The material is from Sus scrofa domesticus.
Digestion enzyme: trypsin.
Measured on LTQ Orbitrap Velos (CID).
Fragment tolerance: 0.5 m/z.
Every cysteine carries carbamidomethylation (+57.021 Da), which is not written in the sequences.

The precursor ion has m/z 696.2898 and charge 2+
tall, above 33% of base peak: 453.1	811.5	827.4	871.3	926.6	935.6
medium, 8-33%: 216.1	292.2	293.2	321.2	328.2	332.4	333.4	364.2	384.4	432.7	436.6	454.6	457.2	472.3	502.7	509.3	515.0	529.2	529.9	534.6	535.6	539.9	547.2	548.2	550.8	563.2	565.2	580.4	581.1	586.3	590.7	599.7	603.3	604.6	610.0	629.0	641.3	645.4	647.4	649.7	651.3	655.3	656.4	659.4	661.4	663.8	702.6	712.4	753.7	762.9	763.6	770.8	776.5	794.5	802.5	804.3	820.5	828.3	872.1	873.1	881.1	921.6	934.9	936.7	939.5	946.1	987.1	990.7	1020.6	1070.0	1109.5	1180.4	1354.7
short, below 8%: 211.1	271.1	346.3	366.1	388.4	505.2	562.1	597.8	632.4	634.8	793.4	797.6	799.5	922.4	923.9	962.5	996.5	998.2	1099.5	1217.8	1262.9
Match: SNSLYFVQCCN
ID confidence: very strong
Modified residues: only the fixed ones
Calculated monoisotopic mass: 1390.5646 Da
Precursor error: +0.3 ppm
Matched intensity: 23%
Backbone bonds with an ion: 5 of 10
Measured neutral mass: 1390.565 Da
Peak identities:
m/z 271.1: b3-H2O
m/z 293.2: y2
m/z 453.1: y3
m/z 547.2: b5-H2O
m/z 563.2: y4-H2O
m/z 565.2: b5
m/z 581.1: y4
m/z 712.4: b6
m/z 793.4: b7-H2O
m/z 811.5: b7
m/z 827.4: y6
m/z 828.3: y6 13C
m/z 922.4: b8-NH3
m/z 939.5: b8
m/z 1099.5: b9